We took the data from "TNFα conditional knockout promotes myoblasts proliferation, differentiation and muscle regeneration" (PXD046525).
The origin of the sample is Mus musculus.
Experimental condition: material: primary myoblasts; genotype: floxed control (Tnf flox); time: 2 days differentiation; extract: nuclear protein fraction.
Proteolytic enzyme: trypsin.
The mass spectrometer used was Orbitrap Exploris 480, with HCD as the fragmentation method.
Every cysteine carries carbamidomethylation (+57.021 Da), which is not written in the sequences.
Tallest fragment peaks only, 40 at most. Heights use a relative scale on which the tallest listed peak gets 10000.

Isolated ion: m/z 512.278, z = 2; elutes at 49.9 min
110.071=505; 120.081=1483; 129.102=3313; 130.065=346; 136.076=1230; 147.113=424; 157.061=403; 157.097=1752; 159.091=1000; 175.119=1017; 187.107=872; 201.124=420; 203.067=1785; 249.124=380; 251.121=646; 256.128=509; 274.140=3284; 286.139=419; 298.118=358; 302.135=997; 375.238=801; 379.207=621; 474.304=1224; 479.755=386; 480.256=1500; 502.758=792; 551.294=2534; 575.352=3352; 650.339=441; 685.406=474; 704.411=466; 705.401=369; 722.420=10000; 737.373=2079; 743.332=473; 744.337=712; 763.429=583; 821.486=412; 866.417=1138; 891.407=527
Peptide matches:
* SN[+0.9840]VFTVVTR: good, 95%
Modifications: deamidation on N2
Calculated mass: 1022.5397 Da
Explained intensity: 51%
From protein: Filamin-B (Flnb, Q80X90)
Measured neutral mass: 1022.541 Da
Order not fixed by the main ion series: S1-N2, V7-T8
Explained peaks: {"175.119": "y1", "375.238": "y3", "474.304": "y4", "575.352": "y5", "722.420": "y6", "821.486": "y7", "203.067": "b2", "302.135": "b3", "704.411": "y6-H2O", "274.140": "a3", "201.124": "internal TV", "249.124": "internal FT", "120.081": "immonium F"}